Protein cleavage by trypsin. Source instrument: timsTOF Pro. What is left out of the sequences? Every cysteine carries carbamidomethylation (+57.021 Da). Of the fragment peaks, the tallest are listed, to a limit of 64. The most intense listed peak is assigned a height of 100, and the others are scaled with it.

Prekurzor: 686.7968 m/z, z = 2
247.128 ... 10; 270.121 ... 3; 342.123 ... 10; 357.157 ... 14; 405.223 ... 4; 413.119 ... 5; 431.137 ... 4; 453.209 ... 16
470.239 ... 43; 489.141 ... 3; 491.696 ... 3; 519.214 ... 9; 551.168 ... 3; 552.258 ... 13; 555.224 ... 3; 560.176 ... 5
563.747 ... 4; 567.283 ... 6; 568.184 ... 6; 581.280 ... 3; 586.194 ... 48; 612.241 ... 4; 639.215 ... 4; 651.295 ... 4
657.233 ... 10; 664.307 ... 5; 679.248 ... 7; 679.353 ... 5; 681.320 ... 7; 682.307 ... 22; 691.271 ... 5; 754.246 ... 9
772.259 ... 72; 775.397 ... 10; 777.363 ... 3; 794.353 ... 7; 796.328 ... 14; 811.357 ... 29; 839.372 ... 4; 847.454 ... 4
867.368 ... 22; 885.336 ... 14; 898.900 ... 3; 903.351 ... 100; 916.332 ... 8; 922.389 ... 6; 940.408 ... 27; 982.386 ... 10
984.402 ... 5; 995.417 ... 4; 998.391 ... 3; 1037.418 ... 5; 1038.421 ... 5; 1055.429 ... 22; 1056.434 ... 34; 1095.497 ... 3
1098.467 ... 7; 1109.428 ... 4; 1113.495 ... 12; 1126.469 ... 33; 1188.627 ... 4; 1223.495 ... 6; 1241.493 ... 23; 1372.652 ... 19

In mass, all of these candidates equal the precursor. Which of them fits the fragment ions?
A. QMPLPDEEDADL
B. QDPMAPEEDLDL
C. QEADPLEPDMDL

Candidate A: QMPLPDEEDADL.

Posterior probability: 99%
Ion assignments: y2 at 247.13; b3 at 357.16; int(EDAD) at 431.14; b4-17 at 453.21; b4 at 470.24; int(DEED) at 489.14; b5 at 567.28; int(PDEED) at 586.19; int(PDEEDA) at 657.23; b6-18 at 664.31; b6 at 682.31; y6 at 691.27; b7 at 811.36; y8-18 at 885.34; y8 at 903.35; b8-18 at 922.39; b8 at 940.41; b9-18 at 1037.42; b9-17 at 1038.42; b9 at 1055.43; y10-18 at 1095.50; a10 at 1098.47; b10-17 at 1109.43; y10 at 1113.50; b10 at 1126.47; b11-18 at 1223.50; b11 at 1241.49